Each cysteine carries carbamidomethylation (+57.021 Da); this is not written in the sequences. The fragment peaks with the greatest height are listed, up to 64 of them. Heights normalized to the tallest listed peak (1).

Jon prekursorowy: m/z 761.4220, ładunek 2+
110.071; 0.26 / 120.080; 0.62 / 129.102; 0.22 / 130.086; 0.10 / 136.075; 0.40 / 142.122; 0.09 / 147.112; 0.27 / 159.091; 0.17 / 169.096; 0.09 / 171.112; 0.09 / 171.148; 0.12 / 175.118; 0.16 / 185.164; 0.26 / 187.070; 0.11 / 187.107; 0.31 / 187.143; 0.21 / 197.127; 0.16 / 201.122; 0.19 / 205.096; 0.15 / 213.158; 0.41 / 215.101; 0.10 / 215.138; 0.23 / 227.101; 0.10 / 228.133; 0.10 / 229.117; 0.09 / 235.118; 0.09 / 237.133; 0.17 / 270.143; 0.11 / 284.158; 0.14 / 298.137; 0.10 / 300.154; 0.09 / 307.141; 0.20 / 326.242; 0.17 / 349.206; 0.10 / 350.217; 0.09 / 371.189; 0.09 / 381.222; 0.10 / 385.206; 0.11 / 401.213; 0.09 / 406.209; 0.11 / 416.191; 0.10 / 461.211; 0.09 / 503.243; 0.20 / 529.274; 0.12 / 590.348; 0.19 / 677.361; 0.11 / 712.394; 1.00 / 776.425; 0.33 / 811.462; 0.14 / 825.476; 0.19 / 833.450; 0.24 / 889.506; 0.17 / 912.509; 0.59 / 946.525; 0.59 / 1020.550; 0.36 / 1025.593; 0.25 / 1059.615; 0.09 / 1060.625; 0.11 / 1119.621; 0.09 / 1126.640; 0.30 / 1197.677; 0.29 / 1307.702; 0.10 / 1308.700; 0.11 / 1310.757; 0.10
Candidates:
1. LTSTVMLWLQTTK [99%]
PTMs: none; Calculated mass: 1520.8273 Da; Precursor error: +1.4 ppm; Intensity explained: 25%; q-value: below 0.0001; Protein: F-actin-capping protein subunit beta (CAPZB, A0A671TJJ0); Species: Sparus aurata; Neutral mass: 1520.829 Da
Explained peaks:
129.102: y1-H2O
130.086: y1-NH3
147.112: y1
159.091: immonium W
187.143: a2
197.127: b2-H2O
215.138: b2
284.158: b3-H2O
349.206: y3
385.206: b4-H2O
529.274: WLQT internal
590.348: y5
776.425: y6
889.506: y7
1020.550: y8
1119.621: y9
1307.702: y11
1308.700: y11 isotope
Likely co-fragmented peptide: VLLATLSIPITPER/2 at m/z 761.96, with y1 175.118, b2 213.158, b3 326.242, y3 401.213, y6 712.394, y7 825.476, y8 912.509, y9 1025.593, y10 1126.640, y11 1197.677, y12 1310.757

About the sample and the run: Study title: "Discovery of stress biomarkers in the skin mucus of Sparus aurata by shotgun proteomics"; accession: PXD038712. The biological material was derived from Sparus aurata. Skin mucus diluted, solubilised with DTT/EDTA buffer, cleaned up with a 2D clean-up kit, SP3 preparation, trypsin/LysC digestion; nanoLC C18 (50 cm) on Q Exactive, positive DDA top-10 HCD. Sample conditions: material: skin mucus; treatment: hypoxia. Proteolytic enzyme: trypsin. Spectrometer: Q Exactive.